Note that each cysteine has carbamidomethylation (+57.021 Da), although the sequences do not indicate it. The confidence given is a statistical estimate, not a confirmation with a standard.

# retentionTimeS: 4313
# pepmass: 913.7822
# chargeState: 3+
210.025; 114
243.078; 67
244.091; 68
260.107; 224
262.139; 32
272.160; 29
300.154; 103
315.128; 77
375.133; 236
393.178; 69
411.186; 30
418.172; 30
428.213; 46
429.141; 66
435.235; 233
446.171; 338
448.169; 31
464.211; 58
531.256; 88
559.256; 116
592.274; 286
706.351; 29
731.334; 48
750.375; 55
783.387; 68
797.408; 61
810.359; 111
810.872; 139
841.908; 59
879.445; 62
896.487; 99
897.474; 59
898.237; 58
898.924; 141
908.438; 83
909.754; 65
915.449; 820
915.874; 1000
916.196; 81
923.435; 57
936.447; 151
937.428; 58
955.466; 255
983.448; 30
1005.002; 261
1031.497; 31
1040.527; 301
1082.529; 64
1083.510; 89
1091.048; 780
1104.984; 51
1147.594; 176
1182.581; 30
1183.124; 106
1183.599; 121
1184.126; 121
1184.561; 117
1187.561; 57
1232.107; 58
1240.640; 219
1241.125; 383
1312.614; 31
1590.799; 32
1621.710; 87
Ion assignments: b2-NH3 243.078, internal QD 244.091, b2 260.107, y2 262.139, internal TAV 272.160, internal DAI 300.154, internal QDA 315.128, b3 375.133, y3 393.178, a4 418.172, internal QDAI 428.213, b4-NH3 429.141, b4 446.171, y4 464.211, a5 531.256, b5 559.256, y6 592.274, b7 731.334, y16++ 841.908, y17++ 898.924, y18++ 955.466, y9 983.448, y19++ 1005.002, y20++ 1040.527, y21-NH3++ 1082.529, y21++ 1091.048, y22++ 1147.594, y11 1182.581, y23++ 1183.124, y24-NH3++ 1232.107, y24++ 1240.640, b13-H2O 1312.614
Ranked matches:
1. MQDAITAVINSADVQGK(+14.02)YLDGAAMDK: 0.80
2. anything else: 0.20

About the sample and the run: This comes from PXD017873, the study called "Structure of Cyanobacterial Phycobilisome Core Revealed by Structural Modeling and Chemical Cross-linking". Species sampled: Synechocystis sp. PCC 6803 substr. GT-S. Conditions of this sample: treatment: BS3 chemical cross-linking. Proteolysis was carried out with trypsin. Instrument: Q Exactive HF.